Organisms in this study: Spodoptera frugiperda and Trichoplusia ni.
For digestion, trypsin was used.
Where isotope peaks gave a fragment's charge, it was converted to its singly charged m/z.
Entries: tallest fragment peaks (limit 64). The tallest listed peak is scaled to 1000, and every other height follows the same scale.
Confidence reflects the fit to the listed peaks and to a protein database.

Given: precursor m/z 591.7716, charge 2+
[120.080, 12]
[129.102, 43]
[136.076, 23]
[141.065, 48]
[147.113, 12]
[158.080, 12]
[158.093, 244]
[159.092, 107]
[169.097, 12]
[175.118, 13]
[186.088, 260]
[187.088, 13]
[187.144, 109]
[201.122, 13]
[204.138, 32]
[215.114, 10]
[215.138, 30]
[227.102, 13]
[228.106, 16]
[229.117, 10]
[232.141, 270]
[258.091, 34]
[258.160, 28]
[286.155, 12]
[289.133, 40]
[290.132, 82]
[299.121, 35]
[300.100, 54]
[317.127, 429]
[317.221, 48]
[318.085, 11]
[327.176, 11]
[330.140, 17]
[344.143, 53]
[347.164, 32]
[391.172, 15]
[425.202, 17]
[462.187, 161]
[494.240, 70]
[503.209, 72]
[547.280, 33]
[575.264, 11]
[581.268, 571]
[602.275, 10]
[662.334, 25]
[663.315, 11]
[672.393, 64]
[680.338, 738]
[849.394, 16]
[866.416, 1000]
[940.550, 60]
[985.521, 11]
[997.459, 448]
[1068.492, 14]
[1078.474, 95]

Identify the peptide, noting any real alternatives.
NAMWVSFDGR, probability 0.99

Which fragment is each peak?
m/z 120.080: immonium F
m/z 158.093: a2
m/z 159.092: immonium W
m/z 175.118: y1
m/z 186.088: b2
m/z 215.114: y2-NH3
m/z 232.141: y2
m/z 258.160: WV-CO internal
m/z 286.155: WV internal
m/z 289.133: a3
m/z 299.121: b3-H2O
m/z 300.100: b3-NH3
m/z 317.127: b3
m/z 330.140: y3-NH3
m/z 347.164: y3
m/z 425.202: y7-NH3 2+
m/z 494.240: y4
m/z 503.209: b4
m/z 581.268: y5
m/z 602.275: b5
m/z 662.334: y6-H2O
m/z 663.315: y6-NH3
m/z 680.338: y6
m/z 849.394: y7-NH3
m/z 866.416: y7
m/z 997.459: y8
m/z 1068.492: y9

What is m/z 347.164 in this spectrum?
m/z 347.164, ion y3, the last 3 residues (DGR), charge 1+.